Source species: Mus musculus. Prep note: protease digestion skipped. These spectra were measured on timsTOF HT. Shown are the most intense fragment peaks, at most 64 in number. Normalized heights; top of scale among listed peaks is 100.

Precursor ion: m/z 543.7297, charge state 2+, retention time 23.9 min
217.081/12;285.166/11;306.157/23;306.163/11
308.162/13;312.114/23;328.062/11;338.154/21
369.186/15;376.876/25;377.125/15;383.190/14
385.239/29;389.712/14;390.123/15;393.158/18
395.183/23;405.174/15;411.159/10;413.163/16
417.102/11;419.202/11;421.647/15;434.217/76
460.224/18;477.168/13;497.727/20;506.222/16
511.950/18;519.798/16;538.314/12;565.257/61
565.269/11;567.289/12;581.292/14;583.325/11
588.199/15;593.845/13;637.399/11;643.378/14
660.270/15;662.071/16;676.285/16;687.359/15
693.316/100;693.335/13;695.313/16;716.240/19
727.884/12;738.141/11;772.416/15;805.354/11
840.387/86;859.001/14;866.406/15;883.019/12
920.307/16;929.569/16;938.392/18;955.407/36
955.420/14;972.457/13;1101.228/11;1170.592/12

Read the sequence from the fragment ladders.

For the precursor at m/z 543.7297 in charge state 2+, the neutral mass is 1085.445 Da.

y ions, from the C-terminus, starting at water plus a proton (19.018):
y2 306.157: +287.139 = possibly M + R, or T + W (order not shown)
y3 434.217: +128.060 = Q
y4 565.257: +131.040 = M
y5 693.316: +128.059 = Q
y6 840.387: +147.071 = F
y7 955.407: +115.020 = D
From the end of the y ladder to the whole peptide (MH+): 131.05 = M

The steps fix MDFQMQ<gap 287.139>, where a mass stands for residues that they leave open.

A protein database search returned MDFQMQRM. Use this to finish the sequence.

- RM: calculated 287.142, observed 287.139
The whole peptide comes to 1085.446 Da, against 1085.445 measured.

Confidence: 99%
Marked peaks:
y2: 306.157
y3: 434.217
y4: 565.257
y5: 693.316
y6: 840.387
y7: 955.407
y5-17: 676.285
y7-17: 938.392